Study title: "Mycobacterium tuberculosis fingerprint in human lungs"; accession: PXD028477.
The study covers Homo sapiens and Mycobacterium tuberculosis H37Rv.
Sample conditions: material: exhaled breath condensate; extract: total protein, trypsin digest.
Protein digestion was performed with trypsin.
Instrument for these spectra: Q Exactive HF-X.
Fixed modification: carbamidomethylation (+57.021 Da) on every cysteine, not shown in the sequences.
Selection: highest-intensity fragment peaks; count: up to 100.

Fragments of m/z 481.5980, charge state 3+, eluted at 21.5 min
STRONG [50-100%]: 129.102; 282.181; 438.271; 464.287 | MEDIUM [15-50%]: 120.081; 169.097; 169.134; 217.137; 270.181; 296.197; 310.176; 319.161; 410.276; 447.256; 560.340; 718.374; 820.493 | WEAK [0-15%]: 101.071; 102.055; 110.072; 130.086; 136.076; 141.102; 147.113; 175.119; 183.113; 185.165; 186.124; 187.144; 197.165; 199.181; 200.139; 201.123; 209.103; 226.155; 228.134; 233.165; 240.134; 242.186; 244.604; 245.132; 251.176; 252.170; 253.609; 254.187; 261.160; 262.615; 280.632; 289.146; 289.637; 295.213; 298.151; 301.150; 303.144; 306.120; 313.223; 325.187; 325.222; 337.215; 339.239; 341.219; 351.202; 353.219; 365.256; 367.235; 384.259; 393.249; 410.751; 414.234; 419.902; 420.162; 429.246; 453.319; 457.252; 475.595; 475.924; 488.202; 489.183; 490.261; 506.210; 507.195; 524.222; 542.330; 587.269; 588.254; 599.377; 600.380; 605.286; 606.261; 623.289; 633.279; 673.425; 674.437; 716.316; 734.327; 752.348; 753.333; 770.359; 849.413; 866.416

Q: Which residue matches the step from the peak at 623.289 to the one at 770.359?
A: Subtraction gives 147.070, which matches the residue mass of phenylalanine (F) (147.068).

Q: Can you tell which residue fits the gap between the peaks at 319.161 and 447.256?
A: A residue mass of 128.095, that of lysine (K), matches the observed gap of 128.095.

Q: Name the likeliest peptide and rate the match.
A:
- QGHNSVFLIKGDK, probability 0.99

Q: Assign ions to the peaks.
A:
  129.102 y1-H2O
  120.081 immonium F
  319.161 y3
  560.340 y5
  447.256 y4
  820.493 y7
  673.425 y6
  147.113 y1
  110.072 immonium H
  253.609 b5-H2O 2+
  130.086 y1-NH3
  507.195 b5-NH3
  753.333 b7-NH3
  606.261 b6-NH3
  301.150 y3-H2O
  101.071 a1
  429.246 y4-H2O
  420.162 b4-NH3
  623.289 b6
  475.924 parent-NH3 3+
  770.359 b7
  506.210 b5-H2O
  524.222 b5
  262.615 b5 2+
  752.348 b7-H2O
  414.234 int. IKGD
  866.416 b8-NH3
  475.595 parent-H2O 3+
  542.330 y5-H2O
  410.751 y7 2+
  303.144 b6-H2O 2+
  306.120 b3-NH3
  337.215 y6 2+
  419.902 y11 3+